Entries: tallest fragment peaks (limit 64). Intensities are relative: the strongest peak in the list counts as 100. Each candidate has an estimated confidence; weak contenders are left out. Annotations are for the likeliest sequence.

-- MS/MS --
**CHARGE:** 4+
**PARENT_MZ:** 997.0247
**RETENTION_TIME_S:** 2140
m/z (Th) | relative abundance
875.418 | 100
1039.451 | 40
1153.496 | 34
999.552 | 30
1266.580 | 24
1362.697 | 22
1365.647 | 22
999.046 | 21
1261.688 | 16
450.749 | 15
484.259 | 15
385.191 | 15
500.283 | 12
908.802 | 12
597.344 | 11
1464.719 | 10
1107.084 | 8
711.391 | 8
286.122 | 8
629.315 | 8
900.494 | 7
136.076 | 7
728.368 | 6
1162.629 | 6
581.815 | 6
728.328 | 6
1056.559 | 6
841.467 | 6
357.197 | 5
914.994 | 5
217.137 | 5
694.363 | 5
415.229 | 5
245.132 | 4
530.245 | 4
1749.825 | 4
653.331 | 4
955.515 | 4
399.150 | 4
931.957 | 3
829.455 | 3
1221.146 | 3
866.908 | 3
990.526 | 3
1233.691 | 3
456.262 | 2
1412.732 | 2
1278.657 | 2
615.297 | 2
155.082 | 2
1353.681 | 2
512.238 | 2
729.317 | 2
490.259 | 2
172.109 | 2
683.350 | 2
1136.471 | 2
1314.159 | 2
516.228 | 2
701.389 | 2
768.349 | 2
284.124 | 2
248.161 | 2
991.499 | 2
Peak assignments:
immonium Y	136.076
PAD internal	284.124
PADD internal	399.150
b8 2+	415.229
b9 2+	450.749
b10 2+	500.283
PADDL internal	512.238
b11 2+	581.815
b7	701.389
b8	829.455
b9	900.494
y26 3+	908.802
y17 2+	914.994
y19-NH3 2+	990.526
y19 2+	999.046
b10	999.552
y20 2+	1056.559
y21 2+	1107.084
b11	1162.629
y23 2+	1221.146
a12	1233.691
b12	1261.688
y24 2+	1278.657
y25 2+	1314.159
y26-H2O 2+	1353.681
y26 2+	1362.697
b14-NH3	1412.732
Proposed peptide: RGSITSVQAVYVPADDLTDPAPATTFAHLDATTVLSRK
Match confidence: 90%
Mods: none
Elemental formula: C175H282N48O58
Error: +2.6 ppm
Intensity explained: 36%
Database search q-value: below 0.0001
Protein match: ATP synthase subunit beta (atpD, F0RER9)
Position in protein: 326-363
Taxon: Cellulophaga lytica
Measured neutral mass: 3984.070 Da
Order not shown by the fragments: R1-V7, D16-L17, P20-A21, P22-K38

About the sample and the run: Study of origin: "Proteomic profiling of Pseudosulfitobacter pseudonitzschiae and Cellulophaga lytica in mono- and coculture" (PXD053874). The study's record names Cellulophaga lytica and Pseudosulfitobacter pseudonitzschiae. Sample conditions: material: cells from agar colonies; medium: RMAR agar (1.2% agar). Protein digestion was performed with trypsin. Instrument: Orbitrap Exploris 480; fragmentation: HCD.